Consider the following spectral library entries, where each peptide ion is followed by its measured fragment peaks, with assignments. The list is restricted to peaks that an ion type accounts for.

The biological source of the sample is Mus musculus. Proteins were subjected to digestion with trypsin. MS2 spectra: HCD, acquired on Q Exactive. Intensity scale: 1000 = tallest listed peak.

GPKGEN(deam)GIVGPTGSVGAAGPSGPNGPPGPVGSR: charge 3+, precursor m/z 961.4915
    155.081:248 b2+
    157.097:66 internal VG
    171.112:89 internal GI
    175.119:199 y1+
    199.108:90 internal PT
    212.104:84 internal PN
    224.103:106 internal GPS-H2O
    226.156:91 internal PK
    228.134:69 internal VGA
    238.119:87 internal GPT-H2O
    242.115:113 internal GPS
    256.130:194 internal GPT
    262.151:72 y2+
    269.126:95 internal GPN
    283.177:160 b3+
    299.137:77 internal GPSG
    313.150:93 internal GPTG
    319.173:668 y3+
    326.150:90 internal GPNG
    383.717:135 y8++
    463.230:80 internal PNGPP
    469.241:203 b5+
    499.252:145 internal PTGSVG
    510.234:76 internal PSGPNG
    515.293:270 y5+
    546.287:68 y12++
    556.276:85 a6+
    572.319:214 y6+
    584.273:209 b6+
    638.331:236 y14++
    641.300:108 b7+
    651.358:67 y7-H2O+
    666.844:211 y15++
    669.369:495 y7+
    726.385:111 a8+
    749.401:65 y8-NH3+
    754.379:292 b8+
    766.422:852 y8+
    823.446:946 y9+
    853.444:737 b9+
    892.466:83 b10-H2O+
    910.474:240 b10+
    937.486:150 y10+
    1017.518:92 y11-NH3+
    1034.542:900 y11+
    1091.564:600 y12+
    1108.575:71 b12+
    1178.604:146 y13+
    1252.625:176 b14+
    1258.639:83 y14-NH3+
    1275.652:940 y14+
    1315.654:169 y15-NH3+
    1332.672:1000 y15+
    1351.694:206 b15+
    1403.714:617 y16+
    1408.721:95 b16+
    1474.737:147 y17+
    1479.752:162 b17+
    1480.747:192 b17+ isotope
    1514.745:73 y18-NH3+
    1531.766:516 y18+
    1550.783:281 b18+
    1607.810:249 b19+
Assignment confidence: secure

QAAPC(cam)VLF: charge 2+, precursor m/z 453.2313
    133.042:116 immonium C(cam)
    166.086:1000 y1+
    200.102:178 b2+
    230.095:167 internal PC(cam)-CO
    258.090:817 internal PC(cam)
    271.140:383 b3+
    279.170:265 y2+
    329.127:126 internal APC(cam)
    351.164:96 b4-NH3+
    357.159:644 internal PC(cam)V
    368.192:225 b4+
    428.194:111 internal APC(cam)V
    470.245:107 internal PC(cam)VL
    510.214:201 b5-H2O+
    511.201:157 b5-NH3+
    528.223:567 b5+
    609.286:156 b6-H2O+
    627.293:353 b6+
Assignment confidence: secure

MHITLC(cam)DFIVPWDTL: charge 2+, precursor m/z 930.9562
    159.091:115 immonium W
    233.150:139 y2+
    269.106:303 b2+
    382.190:310 b3+
    399.166:1000 internal PWD
    465.229:126 b4-H2O+
    500.215:335 internal PWDT
    534.250:91 y4+
    578.314:115 b5-H2O+
    613.302:257 y5-H2O+
    631.310:786 y5+
    756.355:130 b6+
    871.383:226 b7+
    1018.447:382 b8+
    1131.531:391 b9+
    1230.615:448 b10+
Assignment confidence: secure